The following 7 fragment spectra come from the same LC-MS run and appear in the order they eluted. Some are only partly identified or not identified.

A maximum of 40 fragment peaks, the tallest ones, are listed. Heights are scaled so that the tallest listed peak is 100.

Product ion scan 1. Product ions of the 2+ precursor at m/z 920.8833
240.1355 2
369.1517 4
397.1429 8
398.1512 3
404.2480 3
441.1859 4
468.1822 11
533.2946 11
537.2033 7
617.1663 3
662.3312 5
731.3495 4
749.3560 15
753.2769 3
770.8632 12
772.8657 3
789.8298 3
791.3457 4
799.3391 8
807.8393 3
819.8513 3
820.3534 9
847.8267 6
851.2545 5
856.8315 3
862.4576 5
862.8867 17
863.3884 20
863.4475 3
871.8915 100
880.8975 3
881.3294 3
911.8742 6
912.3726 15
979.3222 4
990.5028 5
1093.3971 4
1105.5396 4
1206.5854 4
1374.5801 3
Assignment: S[+79.9663]N[+0.9840]GHASTDQLSEEKEK, high
What each peak is:
240.1355 2 ?
369.1517 4 ?
397.1429 8 ?
398.1512 3 ?
404.2480 3 y3
441.1859 4 ?
468.1822 11 ?
533.2946 11 y4
537.2033 7 b6-H3PO4
617.1663 3 b6-H2O
662.3312 5 y5
731.3495 4 y6-H2O
749.3560 15 y6
753.2769 3 b8-H3PO4
770.8632 12 y14-H2O 2+
772.8657 3 ?
789.8298 3 ?
791.3457 4 ?
799.3391 8 ?
807.8393 3 ?
819.8513 3 ?
820.3534 9 ?
847.8267 6 b15 2+
851.2545 5 b8
856.8315 3 ?
862.4576 5 y7
862.8867 17 ?
863.3884 20 ?
863.4475 3 ?
871.8915 100 precursor-H3PO4 2+
880.8975 3 ?
881.3294 3 b9-H3PO4
911.8742 6 precursor-H2O 2+
912.3726 15 precursor-NH3 2+
979.3222 4 b9
990.5028 5 y8
1093.3971 4 ?
1105.5396 4 y9
1206.5854 4 y10
1374.5801 3 ?

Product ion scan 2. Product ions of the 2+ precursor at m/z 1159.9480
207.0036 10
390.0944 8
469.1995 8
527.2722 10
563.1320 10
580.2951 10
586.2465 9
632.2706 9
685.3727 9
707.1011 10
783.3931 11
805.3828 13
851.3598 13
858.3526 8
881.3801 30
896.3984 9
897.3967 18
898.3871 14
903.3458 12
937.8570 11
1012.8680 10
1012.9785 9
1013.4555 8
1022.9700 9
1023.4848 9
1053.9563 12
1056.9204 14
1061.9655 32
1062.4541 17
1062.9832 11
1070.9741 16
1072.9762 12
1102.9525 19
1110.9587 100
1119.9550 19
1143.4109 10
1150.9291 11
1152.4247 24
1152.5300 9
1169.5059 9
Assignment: HAQRS[+79.9663]PEAS[+79.9663]QTDSPVES[+79.9663]PR, very low or HAQRSPEAS[+79.9663]QTDS[+79.9663]PVES[+79.9663]PR, very low or HAQRSPEAS[+79.9663]QT[+79.9663]DSPVES[+79.9663]PR, very low or HAQRS[+79.9663]PEASQTDS[+79.9663]PVES[+79.9663]PR, very low
Localization is not certain.
What each peak is, taking the likeliest candidate:
207.0036 10 ?
390.0944 8 ?
469.1995 8 ?
527.2722 10 ?
563.1320 10 ?
580.2951 10 ?
586.2465 9 ?
632.2706 9 ?
685.3727 9 ?
707.1011 10 ?
783.3931 11 ?
805.3828 13 ?
851.3598 13 y7
858.3526 8 ?
881.3801 30 ?
896.3984 9 ?
897.3967 18 ?
898.3871 14 ?
903.3458 12 ?
937.8570 11 ?
1012.8680 10 ?
1012.9785 9 ?
1013.4555 8 ?
1022.9700 9 ?
1023.4848 9 ?
1053.9563 12 ?
1056.9204 14 ?
1061.9655 32 ?
1062.4541 17 ?
1062.9832 11 ?
1070.9741 16 ?
1072.9762 12 ?
1102.9525 19 ?
1110.9587 100 precursor-H3PO4 2+
1119.9550 19 ?
1143.4109 10 ?
1150.9291 11 precursor-H2O 2+
1152.4247 24 ?
1152.5300 9 ?
1169.5059 9 ?

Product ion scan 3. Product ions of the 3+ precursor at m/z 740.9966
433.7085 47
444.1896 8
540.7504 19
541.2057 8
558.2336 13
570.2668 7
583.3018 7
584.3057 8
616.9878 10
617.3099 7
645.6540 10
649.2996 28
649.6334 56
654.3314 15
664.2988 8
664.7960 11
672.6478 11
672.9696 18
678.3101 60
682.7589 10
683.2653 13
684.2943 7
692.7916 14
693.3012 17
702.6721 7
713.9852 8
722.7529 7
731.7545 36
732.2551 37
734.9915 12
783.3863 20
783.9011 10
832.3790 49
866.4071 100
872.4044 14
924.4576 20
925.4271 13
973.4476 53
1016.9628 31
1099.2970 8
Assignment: GMSPANPSLHS[+79.9663]PVPDASHSPR, high
What each peak is:
433.7085 47 y8 2+
444.1896 8 b5
540.7504 19 ?
541.2057 8 b6-NH3
558.2336 13 b6
570.2668 7 ?
583.3018 7 ?
584.3057 8 ?
616.9878 10 ?
617.3099 7 ?
645.6540 10 ?
649.2996 28 y18 3+
649.6334 56 y18 3+ M+1
654.3314 15 y6
664.2988 8 ?
664.7960 11 ?
672.6478 11 ?
672.9696 18 ?
678.3101 60 y19 3+
682.7589 10 ?
683.2653 13 ?
684.2943 7 ?
692.7916 14 ?
693.3012 17 ?
702.6721 7 ?
713.9852 8 ?
722.7529 7 ?
731.7545 36 ?
732.2551 37 ?
734.9915 12 precursor-H2O 3+
783.3863 20 y15-H3PO4 2+
783.9011 10 ?
832.3790 49 y15 2+
866.4071 100 y8
872.4044 14 ?
924.4576 20 y18-H3PO4 2+
925.4271 13 ?
973.4476 53 y18 2+
1016.9628 31 y19 2+
1099.2970 8 ?

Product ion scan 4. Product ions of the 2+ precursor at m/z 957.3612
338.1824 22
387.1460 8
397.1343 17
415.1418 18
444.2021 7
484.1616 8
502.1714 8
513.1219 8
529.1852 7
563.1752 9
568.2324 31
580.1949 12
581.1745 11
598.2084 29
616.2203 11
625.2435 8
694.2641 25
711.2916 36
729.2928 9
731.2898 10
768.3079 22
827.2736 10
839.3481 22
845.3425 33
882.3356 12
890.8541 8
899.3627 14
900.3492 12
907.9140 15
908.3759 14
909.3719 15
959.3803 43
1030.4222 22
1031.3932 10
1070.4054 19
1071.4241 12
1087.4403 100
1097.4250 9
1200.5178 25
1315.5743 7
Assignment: SS[+79.9663]EESNLGANNYDDYR, low or S[+79.9663]SEESNLGANNYDDYR, very low or SSEES[+79.9663]NLGANNYDDYR, very low
Localization is not certain.
What each peak is, taking the likeliest candidate:
338.1824 22 y2
387.1460 8 ?
397.1343 17 ?
415.1418 18 b4-H3PO4
444.2021 7 ?
484.1616 8 ?
502.1714 8 b5-H3PO4
513.1219 8 b4
529.1852 7 ?
563.1752 9 ?
568.2324 31 y4
580.1949 12 ?
581.1745 11 ?
598.2084 29 ?
616.2203 11 b6-H3PO4
625.2435 8 ?
694.2641 25 ?
711.2916 36 ?
729.2928 9 b7-H3PO4
731.2898 10 y5
768.3079 22 ?
827.2736 10 b7
839.3481 22 ?
845.3425 33 y6
882.3356 12 ?
890.8541 8 ?
899.3627 14 ?
900.3492 12 ?
907.9140 15 ?
908.3759 14 precursor-H3PO4 2+
909.3719 15 ?
959.3803 43 y7
1030.4222 22 y8
1031.3932 10 ?
1070.4054 19 y9-NH3
1071.4241 12 ?
1087.4403 100 y9
1097.4250 9 ?
1200.5178 25 y10
1315.5743 7 ?

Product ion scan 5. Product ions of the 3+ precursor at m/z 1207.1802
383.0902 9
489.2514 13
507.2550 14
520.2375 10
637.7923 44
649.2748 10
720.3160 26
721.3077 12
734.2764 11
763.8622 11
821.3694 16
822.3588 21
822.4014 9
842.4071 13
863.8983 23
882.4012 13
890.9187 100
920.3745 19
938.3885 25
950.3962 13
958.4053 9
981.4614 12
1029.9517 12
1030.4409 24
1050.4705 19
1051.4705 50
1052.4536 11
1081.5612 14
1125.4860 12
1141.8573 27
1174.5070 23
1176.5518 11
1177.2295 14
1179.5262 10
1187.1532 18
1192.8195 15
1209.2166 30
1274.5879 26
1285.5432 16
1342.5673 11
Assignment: APVSS[+79.9663]TESVIQSNT[+79.9663]PT[+79.9663]PPPSQPLNETAEEESR, very low or APVS[+79.9663]STESVIQSNT[+79.9663]PT[+79.9663]PPPSQPLNETAEEESR, very low or APVSS[+79.9663]TESVIQS[+79.9663]NTPT[+79.9663]PPPSQPLNETAEEESR, very low or APVSST[+79.9663]ESVIQSNT[+79.9663]PT[+79.9663]PPPSQPLNETAEEESR, very low
Localization is not certain.
What each peak is, taking the likeliest candidate:
383.0902 9 ?
489.2514 13 ?
507.2550 14 internal-PPPSQ
520.2375 10 y4
637.7923 44 y11 2+
649.2748 10 y5
720.3160 26 y6
721.3077 12 ?
734.2764 11 b7-H2O
763.8622 11 ?
821.3694 16 y7
822.3588 21 ?
822.4014 9 ?
842.4071 13 y15 2+
863.8983 23 ?
882.4012 13 y16-NH3 2+
890.9187 100 y16 2+
920.3745 19 b9-H2O
938.3885 25 b9
950.3962 13 y8
958.4053 9 ?
981.4614 12 ?
1029.9517 12 y18 2+
1030.4409 24 ?
1050.4705 19 ?
1051.4705 50 b10
1052.4536 11 ?
1081.5612 14 b11-H3PO4
1125.4860 12 ?
1141.8573 27 ?
1174.5070 23 precursor-H3PO4 3+
1176.5518 11 ?
1177.2295 14 ?
1179.5262 10 b11
1187.1532 18 ?
1192.8195 15 ?
1209.2166 30 ?
1274.5879 26 y11
1285.5432 16 ?
1342.5673 11 ?

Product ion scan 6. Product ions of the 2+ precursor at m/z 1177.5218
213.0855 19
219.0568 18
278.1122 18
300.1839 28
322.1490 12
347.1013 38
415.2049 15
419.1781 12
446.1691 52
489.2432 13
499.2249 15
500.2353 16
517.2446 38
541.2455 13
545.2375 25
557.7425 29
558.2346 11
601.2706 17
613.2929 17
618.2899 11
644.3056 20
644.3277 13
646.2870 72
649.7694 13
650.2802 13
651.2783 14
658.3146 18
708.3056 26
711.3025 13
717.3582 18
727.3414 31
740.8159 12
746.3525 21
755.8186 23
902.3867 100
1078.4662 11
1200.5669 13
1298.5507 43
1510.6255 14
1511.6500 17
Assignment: SLVGC[+57.0215]EVVPDPSPDHLYS[+79.9663]FR, moderate or SLVGC[+57.0215]EVVPDPSPDHLY[+79.9663]SFR, very low
Localization is not certain.
What each peak is, taking the likeliest candidate:
213.0855 19 internal-PD
219.0568 18 ?
278.1122 18 ?
300.1839 28 ?
322.1490 12 ?
347.1013 38 internal-GC[+57.0215]E
415.2049 15 ?
419.1781 12 ?
446.1691 52 internal-VGC[+57.0215]E
489.2432 13 a5
499.2249 15 b5-H2O
500.2353 16 ?
517.2446 38 b5
541.2455 13 ?
545.2375 25 ?
557.7425 29 ?
558.2346 11 ?
601.2706 17 ?
613.2929 17 ?
618.2899 11 a6
644.3056 20 ?
644.3277 13 ?
646.2870 72 b6
649.7694 13 y10 2+
650.2802 13 ?
651.2783 14 ?
658.3146 18 y11-H3PO4 2+
708.3056 26 ?
711.3025 13 ?
717.3582 18 ?
727.3414 31 b7-H2O
740.8159 12 ?
746.3525 21 ?
755.8186 23 y12 2+
902.3867 100 y6
1078.4662 11 ?
1200.5669 13 y10-H3PO4
1298.5507 43 y10
1510.6255 14 y12
1511.6500 17 ?

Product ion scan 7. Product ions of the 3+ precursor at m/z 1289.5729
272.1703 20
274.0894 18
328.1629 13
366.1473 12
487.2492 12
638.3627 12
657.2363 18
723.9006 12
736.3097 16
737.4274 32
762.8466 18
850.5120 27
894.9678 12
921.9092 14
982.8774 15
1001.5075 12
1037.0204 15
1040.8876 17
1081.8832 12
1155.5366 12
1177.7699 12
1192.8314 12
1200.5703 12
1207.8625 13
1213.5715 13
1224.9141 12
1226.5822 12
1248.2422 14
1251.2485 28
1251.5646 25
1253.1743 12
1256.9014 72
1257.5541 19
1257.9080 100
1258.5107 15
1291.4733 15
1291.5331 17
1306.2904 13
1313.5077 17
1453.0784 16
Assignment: not identified

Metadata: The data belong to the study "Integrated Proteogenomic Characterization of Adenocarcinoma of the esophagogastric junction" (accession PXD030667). The analysed material came from Homo sapiens. The proteins had been digested by trypsin. The instrument was autoflex.